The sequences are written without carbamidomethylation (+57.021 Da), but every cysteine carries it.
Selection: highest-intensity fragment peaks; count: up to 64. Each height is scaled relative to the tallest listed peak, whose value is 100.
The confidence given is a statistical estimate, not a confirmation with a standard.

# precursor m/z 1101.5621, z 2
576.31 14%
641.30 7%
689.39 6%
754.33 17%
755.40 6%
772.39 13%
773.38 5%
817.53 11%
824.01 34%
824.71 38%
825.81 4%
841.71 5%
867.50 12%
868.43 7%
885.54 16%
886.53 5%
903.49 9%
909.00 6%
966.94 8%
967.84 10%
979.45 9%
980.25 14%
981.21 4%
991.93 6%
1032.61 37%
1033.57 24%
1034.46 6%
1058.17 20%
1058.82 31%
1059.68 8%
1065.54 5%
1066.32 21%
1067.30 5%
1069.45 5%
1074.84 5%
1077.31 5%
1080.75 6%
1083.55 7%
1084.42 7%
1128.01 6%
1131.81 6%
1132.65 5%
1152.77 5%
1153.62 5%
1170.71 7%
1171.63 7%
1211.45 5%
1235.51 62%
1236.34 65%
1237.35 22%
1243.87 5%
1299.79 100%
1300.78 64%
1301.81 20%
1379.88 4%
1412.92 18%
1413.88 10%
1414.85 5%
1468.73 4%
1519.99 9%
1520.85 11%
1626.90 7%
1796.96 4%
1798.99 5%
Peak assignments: 576.31: y5+, 641.30: b6-H2O+, 689.39: y6+, 772.39: b7-H2O+, 817.53: y8+, 885.54: b8-H2O+, 903.49: b8+, 1032.61: y10+, 1033.57: y10+ M+1, 1131.81: y11+, 1132.65: y11+ M+1, 1152.77: b11-H2O+, 1170.71: b11+, 1299.79: y13+, 1300.78: y13+ M+1, 1412.92: y14+, 1413.88: y14+ M+1, 1626.90: b16+, 1796.96: b18+
Candidate peptides:
1. TLSIDEMLPAVSQGAIGIACR | fairly high
Modified residues: only the fixed ones | Formula: C93H160N26O31S2 | Explained intensity: 40% | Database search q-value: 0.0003 | Species: Chlamydomonas reinhardtii | Neutral mass: 2201.110 Da

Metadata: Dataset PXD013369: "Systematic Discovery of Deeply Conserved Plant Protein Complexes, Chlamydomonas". The sample is from Chlamydomonas reinhardtii. Sample details: run type: fraction series; strain: UTEX 2337 (cell wall-less); material: whole cells; extract: nuclear extract (CelLytic PN kit); method: size exclusion fractionation (BioSep-SEC-s4000), Orbitrap Fusion; fraction: 34. Proteins were proteolysed with trypsin. Fragment m/z values are accurate only to about 0.5.